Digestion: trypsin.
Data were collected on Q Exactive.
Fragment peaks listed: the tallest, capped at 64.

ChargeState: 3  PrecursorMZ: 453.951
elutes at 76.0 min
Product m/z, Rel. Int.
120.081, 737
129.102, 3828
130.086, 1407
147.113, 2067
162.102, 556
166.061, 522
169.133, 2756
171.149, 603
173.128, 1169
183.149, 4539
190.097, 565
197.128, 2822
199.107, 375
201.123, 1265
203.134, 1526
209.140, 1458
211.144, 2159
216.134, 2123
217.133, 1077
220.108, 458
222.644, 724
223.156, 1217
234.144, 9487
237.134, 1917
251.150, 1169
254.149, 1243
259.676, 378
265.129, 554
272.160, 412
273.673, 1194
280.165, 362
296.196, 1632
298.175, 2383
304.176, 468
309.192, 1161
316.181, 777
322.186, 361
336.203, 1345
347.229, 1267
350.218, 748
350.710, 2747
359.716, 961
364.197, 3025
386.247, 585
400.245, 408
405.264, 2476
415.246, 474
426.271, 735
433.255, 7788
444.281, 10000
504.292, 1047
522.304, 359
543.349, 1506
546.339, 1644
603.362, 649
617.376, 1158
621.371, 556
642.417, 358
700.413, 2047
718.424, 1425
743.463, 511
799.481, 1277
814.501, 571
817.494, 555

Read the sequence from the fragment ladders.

In neutral form, the 3+ precursor at m/z 453.951 has a mass of 1358.831 Da.

y series, C-terminal end first, starting from the mass of water plus a proton (19.018):
y1 147.113: +128.095 = K
y2 234.144: +87.031 = S
y3 347.229: +113.085 = L/I
y4 444.281: +97.052 = P
y5 543.349: +99.068 = V
y6 642.417: +99.068 = V
y7 743.463: +101.046 = T
y8 814.501: +71.038 = A
Step from the last y ion to MH+: 545.34 = unidentified residues

b series, N-terminal end first, starting from the mass of a proton (1.007):
b2 197.128: +196.121 = a gap, perhaps P + V
b3 296.196: +99.068 = V
b4 433.255: +137.059 = H
b5 546.339: +113.084 = L/I
b6 617.376: +71.037 = A
b7 718.424: +101.048 = T
b8 817.494: +99.070 = V

Result: [196.121 Da]VHLATVVPLSK, incomplete where a mass is shown. Mass does not tell L from I, so L stands for either.

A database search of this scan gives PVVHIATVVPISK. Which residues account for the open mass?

PV weighs 196.121, for the gap of 196.121.
The peptide's calculated mass is 1358.829 Da.

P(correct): 0.99
Peak annotations: y1-H2O at 129.102; y1-NH3 at 130.086; y1 at 147.113; a2 at 169.133; TV-CO internal at 173.128; PI-CO internal at 183.149; b2 at 197.128; TV internal at 201.123; VH-CO internal at 209.140; PI internal at 211.144; y2-H2O at 216.134; b4 2+ at 217.133; y4 2+ at 222.644; HI-CO internal at 223.156; y2 at 234.144; VH internal at 237.134; HI internal at 251.150; ATV-H2O internal at 254.149; ATV internal at 272.160; b5 2+ at 273.673; PIS-H2O internal at 280.165; b3 at 296.196; PIS internal at 298.175; b6 2+ at 309.192; HIA internal at 322.186; VVH internal at 336.203; y3 at 347.229; VHI internal at 350.218; b7-H2O 2+ at 350.710; b7 2+ at 359.716; b8-H2O 2+ at 400.245; a4 at 405.264; b4-H2O at 415.246; y4-H2O at 426.271; b4 at 433.255; y4 at 444.281; y5 at 543.349; b5 at 546.339; b6 at 617.376; y6 at 642.417; b7-H2O at 700.413; b7 at 718.424; y7 at 743.463; b8-H2O at 799.481; y8 at 814.501; b8 at 817.494